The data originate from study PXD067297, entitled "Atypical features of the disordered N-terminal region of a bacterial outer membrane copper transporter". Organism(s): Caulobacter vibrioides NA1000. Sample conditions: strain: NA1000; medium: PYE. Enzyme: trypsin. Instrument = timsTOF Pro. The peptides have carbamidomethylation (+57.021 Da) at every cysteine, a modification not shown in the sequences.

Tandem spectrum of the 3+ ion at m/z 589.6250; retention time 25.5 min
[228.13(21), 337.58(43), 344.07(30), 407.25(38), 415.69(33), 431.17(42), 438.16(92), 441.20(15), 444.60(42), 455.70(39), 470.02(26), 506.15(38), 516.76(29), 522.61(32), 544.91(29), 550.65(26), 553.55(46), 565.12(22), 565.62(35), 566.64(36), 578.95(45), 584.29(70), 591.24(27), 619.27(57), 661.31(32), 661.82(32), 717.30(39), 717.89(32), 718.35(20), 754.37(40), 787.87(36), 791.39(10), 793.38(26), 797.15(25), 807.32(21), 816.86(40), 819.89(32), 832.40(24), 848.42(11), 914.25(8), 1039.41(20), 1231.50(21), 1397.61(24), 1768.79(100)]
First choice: KMETEVQKMTDDAIK - 90%
Elemental formula: C73H127N19O27S2
Calculated monoisotopic mass: 1765.8590 Da
Error: -3.3 ppm
Bond coverage: 6 of 14
Organism: Caulobacter vibrioides
Measured neutral mass: 1765.853 Da
Interpreted peaks: y9-NH3 2+ at 516.76, b5 at 619.27, b11 2+ at 661.31, b6 at 718.35, y13 2+ at 754.37, y7 at 793.38, y14 2+ at 819.89